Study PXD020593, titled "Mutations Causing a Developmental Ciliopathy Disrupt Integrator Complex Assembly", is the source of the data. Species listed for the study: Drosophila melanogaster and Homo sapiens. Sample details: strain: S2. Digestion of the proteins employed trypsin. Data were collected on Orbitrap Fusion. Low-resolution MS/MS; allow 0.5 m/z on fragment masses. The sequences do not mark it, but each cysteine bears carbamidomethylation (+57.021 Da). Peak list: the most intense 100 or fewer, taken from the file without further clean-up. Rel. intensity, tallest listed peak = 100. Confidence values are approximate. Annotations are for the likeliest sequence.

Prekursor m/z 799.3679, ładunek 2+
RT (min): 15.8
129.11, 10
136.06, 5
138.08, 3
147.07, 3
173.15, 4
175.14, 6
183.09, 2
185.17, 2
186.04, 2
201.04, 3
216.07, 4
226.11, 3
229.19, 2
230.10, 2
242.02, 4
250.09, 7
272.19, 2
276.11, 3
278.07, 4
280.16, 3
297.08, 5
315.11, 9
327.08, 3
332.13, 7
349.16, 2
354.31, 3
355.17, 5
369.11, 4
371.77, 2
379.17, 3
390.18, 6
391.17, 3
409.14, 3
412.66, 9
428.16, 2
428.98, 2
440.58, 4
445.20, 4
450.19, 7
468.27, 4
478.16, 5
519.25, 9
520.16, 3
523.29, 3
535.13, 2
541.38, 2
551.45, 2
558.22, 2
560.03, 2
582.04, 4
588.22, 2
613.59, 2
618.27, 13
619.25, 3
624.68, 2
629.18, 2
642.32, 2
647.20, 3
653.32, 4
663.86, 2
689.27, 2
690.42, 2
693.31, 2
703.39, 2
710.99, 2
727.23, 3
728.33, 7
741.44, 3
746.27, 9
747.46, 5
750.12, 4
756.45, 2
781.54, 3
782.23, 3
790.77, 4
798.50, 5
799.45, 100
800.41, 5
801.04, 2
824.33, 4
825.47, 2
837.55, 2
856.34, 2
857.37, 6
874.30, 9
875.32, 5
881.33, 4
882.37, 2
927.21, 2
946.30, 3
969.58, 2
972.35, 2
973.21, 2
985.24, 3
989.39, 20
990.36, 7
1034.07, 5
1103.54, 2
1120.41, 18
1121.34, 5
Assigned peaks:
* 175.14 = y1
* 276.11 = y2
* 390.18 = y3
* 519.25 = y4
* 618.27 = y5
* 746.27 = y6
* 874.30 = y7
* 989.39 = y8
* 1120.41 = y9
* 642.32 = y10^2
* 201.04 = b2
* 315.11 = b3
* 478.16 = b4
* 856.34 = y7-18
* 857.37 = y7-17
* 972.35 = y8-17
* 183.09 = b2-18
* 297.08 = b3-18
* 173.15 = a2
* 450.19 = a4
* 136.06 = imm. Y
* 520.16 = y4+i
* 619.25 = y5+i
* 747.46 = y6+i
* 875.32 = y7+i
* 990.36 = y8+i
* 1121.34 = y9+i
Candidates:
1) VTNYMDQQVENTR (99%)
PTMs: none | Calculated mass: 1596.7202 Da | Precursor error: +0.6 ppm | Explained intensity: 35% | Protein match: Gamma-tubulin ring complex subunit Dgrip71 (Grip71, Q86LC4) | Protein positions: 587-599 | Observed mass: 1596.721 Da | Residues whose order the peaks leave open: V1-T2